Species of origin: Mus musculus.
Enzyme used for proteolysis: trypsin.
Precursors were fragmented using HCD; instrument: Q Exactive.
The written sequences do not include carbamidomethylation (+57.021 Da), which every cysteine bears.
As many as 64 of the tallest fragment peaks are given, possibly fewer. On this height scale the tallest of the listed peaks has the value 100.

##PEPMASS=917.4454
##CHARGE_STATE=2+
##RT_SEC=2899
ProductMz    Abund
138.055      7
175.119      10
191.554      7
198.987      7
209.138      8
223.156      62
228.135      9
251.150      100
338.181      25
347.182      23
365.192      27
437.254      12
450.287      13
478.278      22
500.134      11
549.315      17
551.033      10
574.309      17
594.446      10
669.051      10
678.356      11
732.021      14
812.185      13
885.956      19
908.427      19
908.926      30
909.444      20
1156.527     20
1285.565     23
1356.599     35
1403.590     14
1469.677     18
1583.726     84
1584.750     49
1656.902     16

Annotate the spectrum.
175.119 = y1, 223.156 = a2, 228.135 = LN internal, 251.150 = b2, 338.181 = y2, 347.182 = b3-H2O, 365.192 = b3, 437.254 = y3, 478.278 = b4, 549.315 = b5, 574.309 = y4, 678.356 = b6, 908.427 = prec-H2O++, 908.926 = prec-NH3++, 1156.527 = y9, 1285.565 = y10, 1356.599 = y11, 1469.677 = y12, 1583.726 = y13

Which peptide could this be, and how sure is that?
HLNLAENSSYMHVYR 99%

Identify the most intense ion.
That peak, m/z 251.150, is b2: the first 2 residues (HL), charge 1+.

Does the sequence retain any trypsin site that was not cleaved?
Count: 0.

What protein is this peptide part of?
Protein kinase C and casein kinase substrate in neurons protein 1 (Pacsin1, Q61644), residues 252 to 266.

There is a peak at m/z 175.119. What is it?
The ion y1 gives the peak at m/z 175.119; it corresponds to the last residue (R), charge 1+.